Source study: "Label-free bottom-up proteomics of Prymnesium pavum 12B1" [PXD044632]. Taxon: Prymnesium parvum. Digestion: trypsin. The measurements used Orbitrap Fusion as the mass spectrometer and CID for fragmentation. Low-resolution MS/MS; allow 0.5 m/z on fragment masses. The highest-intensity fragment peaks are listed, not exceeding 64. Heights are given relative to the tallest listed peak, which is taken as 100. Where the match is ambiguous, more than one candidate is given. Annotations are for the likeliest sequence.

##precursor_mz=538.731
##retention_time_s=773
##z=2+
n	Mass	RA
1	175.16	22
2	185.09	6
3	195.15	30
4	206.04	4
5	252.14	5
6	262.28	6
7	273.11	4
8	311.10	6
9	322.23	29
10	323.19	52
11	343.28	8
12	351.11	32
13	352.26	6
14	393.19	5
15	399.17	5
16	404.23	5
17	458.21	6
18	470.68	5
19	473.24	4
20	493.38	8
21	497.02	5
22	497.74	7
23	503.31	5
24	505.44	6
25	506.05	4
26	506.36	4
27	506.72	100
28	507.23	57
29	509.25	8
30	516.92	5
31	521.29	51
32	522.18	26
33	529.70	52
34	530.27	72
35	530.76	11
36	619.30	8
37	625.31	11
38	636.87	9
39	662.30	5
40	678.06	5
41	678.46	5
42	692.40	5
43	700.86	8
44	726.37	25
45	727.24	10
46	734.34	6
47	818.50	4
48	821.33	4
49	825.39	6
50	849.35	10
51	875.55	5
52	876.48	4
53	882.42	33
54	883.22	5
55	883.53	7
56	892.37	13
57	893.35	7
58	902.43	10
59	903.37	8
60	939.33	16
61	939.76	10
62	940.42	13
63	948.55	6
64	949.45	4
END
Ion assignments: y1 = 175.16 | y5 = 625.31 | y6 = 726.37 | y7 = 825.39 | y8 = 882.42 | y9 = 939.33 | b2 = 195.15 | b3 = 252.14 | b4 = 351.11 | b6 = 509.25 | b9 = 902.43 | y2-NH3 = 273.11 | a4 = 323.19 | precursor-H2O^2+ = 529.70 | b4 M+1 = 352.26 | y6 M+1 = 727.24 | y8 M+1 = 883.22
Top candidate: HGGVTGM(+15.99)MDR, uncertain; alternatively HGGVTGMM(+15.99)DR, uncertain
The fragments leave the site open.
Species: Prymnesium parvum
Neutral mass: 1075.447 Da